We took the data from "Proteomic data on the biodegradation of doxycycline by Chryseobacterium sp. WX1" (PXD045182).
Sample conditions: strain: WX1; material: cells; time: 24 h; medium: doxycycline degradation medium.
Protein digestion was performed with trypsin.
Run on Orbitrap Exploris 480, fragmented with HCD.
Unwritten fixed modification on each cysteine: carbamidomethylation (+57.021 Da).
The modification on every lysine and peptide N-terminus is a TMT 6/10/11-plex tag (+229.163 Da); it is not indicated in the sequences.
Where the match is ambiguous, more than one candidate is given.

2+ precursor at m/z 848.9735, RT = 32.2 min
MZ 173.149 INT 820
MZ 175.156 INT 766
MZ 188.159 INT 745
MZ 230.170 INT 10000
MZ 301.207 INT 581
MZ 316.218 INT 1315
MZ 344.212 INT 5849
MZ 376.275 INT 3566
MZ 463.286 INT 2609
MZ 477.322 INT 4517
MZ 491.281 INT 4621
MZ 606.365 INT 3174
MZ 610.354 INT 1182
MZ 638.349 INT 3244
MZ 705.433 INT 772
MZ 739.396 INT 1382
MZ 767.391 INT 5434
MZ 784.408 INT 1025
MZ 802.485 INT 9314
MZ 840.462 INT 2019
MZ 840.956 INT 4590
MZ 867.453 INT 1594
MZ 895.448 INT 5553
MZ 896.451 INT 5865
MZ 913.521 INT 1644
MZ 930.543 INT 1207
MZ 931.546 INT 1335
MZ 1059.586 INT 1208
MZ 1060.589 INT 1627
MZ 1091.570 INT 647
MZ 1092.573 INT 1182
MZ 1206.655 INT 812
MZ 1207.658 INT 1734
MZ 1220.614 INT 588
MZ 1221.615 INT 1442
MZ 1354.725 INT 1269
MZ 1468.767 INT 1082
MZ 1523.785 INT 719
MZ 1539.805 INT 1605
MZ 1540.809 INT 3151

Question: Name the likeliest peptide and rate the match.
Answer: NFFEQPVETK
Probability correct: 90%
Other possibilities: none

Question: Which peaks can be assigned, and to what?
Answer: 230.170 = tag ion; 316.218 = a1; 344.212 = b1; 376.275 = y1; 463.286 = a2; 477.322 = y2; 491.281 = b2; 606.365 = y3; 610.354 = a3; 638.349 = b3; 705.433 = y4; 739.396 = a4; 767.391 = b4; 802.485 = y5; 867.453 = a5; 895.448 = b5; 896.451 = b5 iso1; 913.521 = y6-17; 930.543 = y6; 931.546 = y6 iso1; 1059.586 = y7; 1091.570 = b7; 1206.655 = y8; 1220.614 = b8

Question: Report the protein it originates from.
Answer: Isopenicillin N synthase family oxygenase (EU348_13825, A0A411DPB5, Chryseobacterium indologenes), residues 58 to 67.

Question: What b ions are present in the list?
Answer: b1, b2, b3, b4, b5, b7 and b8.